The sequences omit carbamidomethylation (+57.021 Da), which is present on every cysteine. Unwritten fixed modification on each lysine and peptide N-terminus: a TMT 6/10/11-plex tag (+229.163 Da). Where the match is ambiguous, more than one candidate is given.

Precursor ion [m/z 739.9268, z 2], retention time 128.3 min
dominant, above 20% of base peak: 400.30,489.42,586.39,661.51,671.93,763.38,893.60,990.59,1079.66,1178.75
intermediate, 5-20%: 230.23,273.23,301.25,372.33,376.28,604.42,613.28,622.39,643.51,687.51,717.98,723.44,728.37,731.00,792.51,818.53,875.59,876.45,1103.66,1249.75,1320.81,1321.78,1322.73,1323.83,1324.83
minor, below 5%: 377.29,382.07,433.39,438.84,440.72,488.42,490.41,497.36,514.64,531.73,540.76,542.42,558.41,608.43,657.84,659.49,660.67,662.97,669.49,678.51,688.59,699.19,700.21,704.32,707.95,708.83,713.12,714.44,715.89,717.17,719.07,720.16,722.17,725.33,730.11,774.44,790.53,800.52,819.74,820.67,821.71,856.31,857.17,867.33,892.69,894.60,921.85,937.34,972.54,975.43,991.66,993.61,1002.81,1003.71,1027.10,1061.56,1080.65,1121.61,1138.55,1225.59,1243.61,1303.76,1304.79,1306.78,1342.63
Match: AVWTMGDIK
Confidence: high
PTMs: only the fixed ones
Chemical formula: C62[13C]8H113N13[15N]2O17S
Matched intensity: 63%
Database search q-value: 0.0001
Protein: Katanin p80 WD40 repeat-containing subunit B1 (KATNB1, Q9BVA0)
Protein positions: 514-522
Species: Homo sapiens
Observed mass: 1477.839 Da
Order taken from the database: none
What each peak is:
990.59,b7
489.42,y2
1079.66,y7
893.60,y6
400.30,b2
661.51,y4
586.39,b3
1178.75,y8
376.28,y1
301.25,b1
687.51,b4
792.51,y5
731.00,parent-H2O++
818.53,b5
1103.66,b8
876.45,y6-NH3
372.33,a2
273.23,a1
604.42,y3
643.51,y4-H2O
558.41,a3
991.66,b7 M+1
669.49,b4-H2O
1080.65,y7 M+1
800.52,b5-H2O
659.49,a4
490.41,y2 M+1
790.53,a5
894.60,y6 M+1
377.29,y1 M+1
688.59,b4 M+1

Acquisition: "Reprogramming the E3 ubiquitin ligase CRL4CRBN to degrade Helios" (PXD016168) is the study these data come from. The origin of the sample is Homo sapiens. Sample conditions: run type: fraction series; strain: Jurkat; material: cells; health: T-cell acute lymphoblastic leukemia cell line; time: 4 hours; tmt channels: vehicle (DMSO) x3, ALV1 1 µM, ALV2 1 µM; fraction: 8. Peptides were produced with trypsin as the protease. Which instrument and fragmentation? Orbitrap Fusion Lumos and CID. Fragment masses are of low resolution, good to about 0.5 m/z.